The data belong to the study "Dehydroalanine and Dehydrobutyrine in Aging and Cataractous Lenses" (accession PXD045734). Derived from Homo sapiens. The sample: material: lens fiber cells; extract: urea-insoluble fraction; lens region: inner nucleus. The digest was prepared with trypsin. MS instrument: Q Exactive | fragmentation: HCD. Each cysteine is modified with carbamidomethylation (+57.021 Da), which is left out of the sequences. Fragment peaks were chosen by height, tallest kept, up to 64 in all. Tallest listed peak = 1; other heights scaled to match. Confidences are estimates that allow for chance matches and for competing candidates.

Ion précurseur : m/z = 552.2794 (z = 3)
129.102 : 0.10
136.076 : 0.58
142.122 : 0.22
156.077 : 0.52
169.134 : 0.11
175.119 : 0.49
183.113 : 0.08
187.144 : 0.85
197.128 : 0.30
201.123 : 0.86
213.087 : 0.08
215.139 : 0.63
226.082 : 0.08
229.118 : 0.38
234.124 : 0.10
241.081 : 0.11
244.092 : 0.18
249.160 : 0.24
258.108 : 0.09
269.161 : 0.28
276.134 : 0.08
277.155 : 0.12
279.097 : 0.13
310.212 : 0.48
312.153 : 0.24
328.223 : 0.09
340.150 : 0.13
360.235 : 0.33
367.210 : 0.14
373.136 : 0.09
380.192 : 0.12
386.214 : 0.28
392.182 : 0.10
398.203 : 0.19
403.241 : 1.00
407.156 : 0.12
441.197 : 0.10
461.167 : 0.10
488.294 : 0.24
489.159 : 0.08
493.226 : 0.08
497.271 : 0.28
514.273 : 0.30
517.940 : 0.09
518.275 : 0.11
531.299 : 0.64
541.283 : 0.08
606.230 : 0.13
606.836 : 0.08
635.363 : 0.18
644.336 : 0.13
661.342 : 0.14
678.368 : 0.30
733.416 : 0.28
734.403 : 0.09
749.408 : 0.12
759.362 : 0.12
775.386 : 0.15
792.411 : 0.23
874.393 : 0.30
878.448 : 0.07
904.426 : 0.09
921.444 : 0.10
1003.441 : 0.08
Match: ITIYDQENFQGK(carb)R - fairly high, 90%
PTMs: carbamylation on K12
Chemical formula: C72H111N21O24
Share of listed intensity explained: 54%
Bond coverage: 8 of 12
Taxon: Homo sapiens
Residues whose order the peaks leave open: I1-T2, Y4-Q6, G11-K12
Peaks accounted for: 175.12 -> y1; 403.24 -> y3; 531.30 -> y4; 678.37 -> y5; 792.41 -> y6; 921.44 -> y7; 215.14 -> b2; 328.22 -> b3; 386.21 -> y3-NH3; 514.27 -> y4-NH3; 661.34 -> y5-NH3; 775.39 -> y6-NH3; 904.43 -> y7-NH3; 197.13 -> b2-H2O; 310.21 -> b3-H2O; 187.14 -> a2; 244.09 -> DQ internal; 249.16 -> IY-CO internal; 258.11 -> QE internal; 276.13 -> FQ internal; 277.16 -> IY internal; 279.10 -> YD internal; 373.14 -> DQE internal; 392.18 -> IYD internal; 407.16 -> YDQ internal; 493.23 -> TIYD internal; 136.08 -> immonium Y